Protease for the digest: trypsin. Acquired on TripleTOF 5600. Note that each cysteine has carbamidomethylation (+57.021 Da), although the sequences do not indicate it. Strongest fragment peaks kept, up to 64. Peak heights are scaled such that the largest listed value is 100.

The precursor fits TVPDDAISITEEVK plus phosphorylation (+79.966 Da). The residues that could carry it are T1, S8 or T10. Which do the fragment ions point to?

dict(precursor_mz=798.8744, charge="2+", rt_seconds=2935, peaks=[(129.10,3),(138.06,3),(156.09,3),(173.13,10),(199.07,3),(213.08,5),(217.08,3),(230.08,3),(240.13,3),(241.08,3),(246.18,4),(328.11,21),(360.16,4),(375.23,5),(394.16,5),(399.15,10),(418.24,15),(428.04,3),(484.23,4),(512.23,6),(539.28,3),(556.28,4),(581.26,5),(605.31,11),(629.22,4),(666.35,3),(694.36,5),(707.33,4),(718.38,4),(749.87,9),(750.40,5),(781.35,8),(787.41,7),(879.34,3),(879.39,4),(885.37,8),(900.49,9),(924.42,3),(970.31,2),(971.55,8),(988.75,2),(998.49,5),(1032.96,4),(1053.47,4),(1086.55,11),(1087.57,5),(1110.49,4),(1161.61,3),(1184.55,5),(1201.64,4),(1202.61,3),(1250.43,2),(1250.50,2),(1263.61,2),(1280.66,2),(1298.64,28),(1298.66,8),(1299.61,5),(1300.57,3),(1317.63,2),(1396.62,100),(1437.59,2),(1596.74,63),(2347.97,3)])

Site = S8; peptide = TVPDDAIS[Phospho]ITEEVK. y_5 at 605.31, y_6 at 718.38 and b_8 at 879.34 can be explained by S8 but not by T10. Judged by y_8 at 998.49, y_10 at 1184.55 and y_12 at 1396.62, the fit is to S8 and not to T1.

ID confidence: 99%
Fragment matches:
| m/z | ion |
|---|---|
| 1396.62 | y_12 |
| 1596.74 | precursor |
| 1298.64 | y_12-H3PO4 |
| 328.11 | internal PDD |
| 605.31 | y_5 |
| 1086.55 | y_10-H3PO4 |
| 399.15 | internal PDDA |
| 173.13 | a_2 |
| 749.87 | precursor-H3PO4^2 |
| 900.49 | y_8-H3PO4 |
| 971.55 | y_9-H3PO4 |
| 787.41 | y_7-H3PO4 |
| 512.23 | internal PDDAI |
| 581.26 | b_6-H2O |
| 998.49 | y_8 |
| 375.23 | y_3 |
| 1184.55 | y_10 |
| 246.18 | y_2 |
| 718.38 | y_6 |
| 879.34 | b_8 |
| 129.10 | y_1-H2O |